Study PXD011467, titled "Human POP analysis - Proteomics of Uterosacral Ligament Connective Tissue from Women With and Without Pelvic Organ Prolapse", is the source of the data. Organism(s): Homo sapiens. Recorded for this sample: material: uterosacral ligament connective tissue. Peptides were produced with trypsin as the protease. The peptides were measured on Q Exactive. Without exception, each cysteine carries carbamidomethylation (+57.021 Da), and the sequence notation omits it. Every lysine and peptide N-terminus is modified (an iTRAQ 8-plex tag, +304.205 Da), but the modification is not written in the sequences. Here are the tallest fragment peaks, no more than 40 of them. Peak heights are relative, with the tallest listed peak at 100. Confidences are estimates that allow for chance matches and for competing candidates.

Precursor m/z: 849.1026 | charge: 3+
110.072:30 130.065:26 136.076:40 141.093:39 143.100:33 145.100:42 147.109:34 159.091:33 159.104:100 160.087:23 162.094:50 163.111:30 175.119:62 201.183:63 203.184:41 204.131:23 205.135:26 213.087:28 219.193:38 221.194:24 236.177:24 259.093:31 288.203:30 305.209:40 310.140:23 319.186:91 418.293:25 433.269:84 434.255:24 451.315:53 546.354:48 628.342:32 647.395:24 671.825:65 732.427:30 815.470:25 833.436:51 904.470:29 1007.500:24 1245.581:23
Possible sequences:
1. QIWTLEQPPDEAGSAAVCLR (fairly confident, 90%)
Modified residues: only the fixed ones | Formula: C104[13C]7H177N30[15N]O35S | Calculated mass: 2544.2949 Da | Error: -3.5 ppm | Intensity explained: 32% | Backbone bonds with an ion: 9 of 19 | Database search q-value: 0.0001 | Source protein: Fascin (FSCN1, Q16658) | Position in protein: 44-63
Fragment ions: W immonium (159.091), y1 (175.119), y2 (288.203), internal PPD (310.140), b1 (433.269), b2 (546.354), y13++ (671.825), b3 (732.427), b4-H2O (815.470), y8 (833.436), y9 (904.470), y12 (1245.581)